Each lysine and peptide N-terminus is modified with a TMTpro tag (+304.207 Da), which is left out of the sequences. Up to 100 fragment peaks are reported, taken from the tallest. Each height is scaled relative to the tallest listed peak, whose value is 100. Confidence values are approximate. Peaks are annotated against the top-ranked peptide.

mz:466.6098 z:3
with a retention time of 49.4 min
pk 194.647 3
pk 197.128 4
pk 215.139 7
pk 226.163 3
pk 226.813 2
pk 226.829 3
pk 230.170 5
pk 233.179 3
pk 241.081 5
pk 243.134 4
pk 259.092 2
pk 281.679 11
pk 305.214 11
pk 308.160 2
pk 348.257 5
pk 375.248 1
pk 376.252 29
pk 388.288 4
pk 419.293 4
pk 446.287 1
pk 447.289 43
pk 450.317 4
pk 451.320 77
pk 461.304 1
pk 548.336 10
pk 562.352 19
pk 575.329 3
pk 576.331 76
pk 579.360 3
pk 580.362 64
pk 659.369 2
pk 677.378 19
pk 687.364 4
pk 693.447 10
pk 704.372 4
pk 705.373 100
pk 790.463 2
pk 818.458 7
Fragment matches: 451.320 -> y1 +K; 226.163 -> y1(2+); 580.362 -> y2 +E; 693.447 -> y3 +L; 376.252 -> b1 +A; 447.289 -> b2 +A; 576.331 -> b3 +E; 705.373 -> b4 +E; 818.458 -> b5 +L; 562.352 -> y2-H2O; 281.679 -> y2-H2O(2+); 687.364 -> b4-H2O; 348.257 -> a1; 419.293 -> a2; 548.336 -> a3; 677.378 -> a4; 790.463 -> a5; 215.139 -> int(EL-CO); 241.081 -> int(EE-H2O); 243.134 -> int(EL); 259.092 -> int(EE); 305.214 -> whole tag
Proposed peptide: AAEELEK (very high, 99%)
Molecular formula: C49[13C]14H106N10[15N]4O20; Mass error: +1.2 ppm; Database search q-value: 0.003

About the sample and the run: Digestion: trypsin. Instrument | Orbitrap Fusion Lumos.